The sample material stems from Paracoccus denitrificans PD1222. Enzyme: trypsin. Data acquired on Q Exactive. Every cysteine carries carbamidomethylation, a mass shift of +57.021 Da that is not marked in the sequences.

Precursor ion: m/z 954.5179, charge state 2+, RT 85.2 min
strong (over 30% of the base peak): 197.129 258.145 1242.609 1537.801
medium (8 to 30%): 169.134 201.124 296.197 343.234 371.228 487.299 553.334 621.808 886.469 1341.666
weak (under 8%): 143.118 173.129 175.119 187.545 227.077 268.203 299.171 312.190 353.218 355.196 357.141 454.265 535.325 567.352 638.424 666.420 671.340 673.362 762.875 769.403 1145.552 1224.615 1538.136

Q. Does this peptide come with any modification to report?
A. Nope.

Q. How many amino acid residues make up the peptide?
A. Residue count: 21.

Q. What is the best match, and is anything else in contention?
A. SLGIPVVPGSDGGVADVAAAR (prob. 0.99)

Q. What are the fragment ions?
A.
m/z 169.134: internal PV-CO
m/z 173.129: a2
m/z 175.119: y1
m/z 197.129: internal PV
m/z 201.124: b2
m/z 258.145: b3
m/z 296.197: internal PVV
m/z 343.234: a4
m/z 353.218: b4-H2O
m/z 357.141: internal PGSD
m/z 371.228: b4
m/z 487.299: y5
m/z 567.352: b6
m/z 621.808: y14(2+)
m/z 638.424: a7
m/z 666.420: b7
m/z 671.340: y15(2+)
m/z 673.362: y7
m/z 769.403: y17(2+)
m/z 886.469: y10
m/z 1145.552: y13
m/z 1242.609: y14
m/z 1341.666: y15
m/z 1537.801: y17

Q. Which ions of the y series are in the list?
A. y1, y5, y7, y10, y13, y14, y15 and y17.

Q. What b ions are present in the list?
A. b2, b3, b4, b6 and b7.

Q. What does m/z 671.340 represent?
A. The annotation at m/z 671.340 is y15(2+), which stands for the last 15 residues (VPGSDGGVADVAAAR), charge 2+.

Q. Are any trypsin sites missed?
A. No missed sites.